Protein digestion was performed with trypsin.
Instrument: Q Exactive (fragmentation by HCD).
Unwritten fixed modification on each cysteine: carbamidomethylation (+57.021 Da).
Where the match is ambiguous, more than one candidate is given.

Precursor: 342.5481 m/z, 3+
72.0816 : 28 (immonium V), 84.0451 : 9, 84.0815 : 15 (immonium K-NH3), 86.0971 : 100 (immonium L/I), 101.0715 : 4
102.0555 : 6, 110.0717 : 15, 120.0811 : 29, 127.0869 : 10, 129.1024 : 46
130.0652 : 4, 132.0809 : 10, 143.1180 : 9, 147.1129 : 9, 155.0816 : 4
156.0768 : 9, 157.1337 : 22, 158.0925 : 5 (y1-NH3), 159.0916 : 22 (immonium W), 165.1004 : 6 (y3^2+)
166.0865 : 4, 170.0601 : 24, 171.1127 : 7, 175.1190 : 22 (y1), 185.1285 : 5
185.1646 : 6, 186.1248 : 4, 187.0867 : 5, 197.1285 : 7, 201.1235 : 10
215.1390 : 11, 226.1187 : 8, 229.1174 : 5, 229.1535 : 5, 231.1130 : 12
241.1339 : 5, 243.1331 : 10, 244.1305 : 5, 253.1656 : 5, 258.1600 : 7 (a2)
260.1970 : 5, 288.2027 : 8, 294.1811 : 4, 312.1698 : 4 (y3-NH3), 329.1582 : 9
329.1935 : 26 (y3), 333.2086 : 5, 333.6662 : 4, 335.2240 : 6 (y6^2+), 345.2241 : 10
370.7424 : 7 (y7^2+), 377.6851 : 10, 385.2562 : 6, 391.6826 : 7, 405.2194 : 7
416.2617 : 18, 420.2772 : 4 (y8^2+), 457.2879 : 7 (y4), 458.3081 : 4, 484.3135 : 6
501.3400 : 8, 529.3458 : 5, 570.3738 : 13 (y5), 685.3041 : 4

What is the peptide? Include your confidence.
WVAVIKPGR
Confidence in the match: 99%

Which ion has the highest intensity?
The annotation at m/z 86.0971 is immonium L/I, which stands for the immonium ion of leucine or isoleucine.

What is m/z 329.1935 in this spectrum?
The signal at m/z 329.1935 corresponds to y3, namely the last 3 residues (PGR), charge 1+.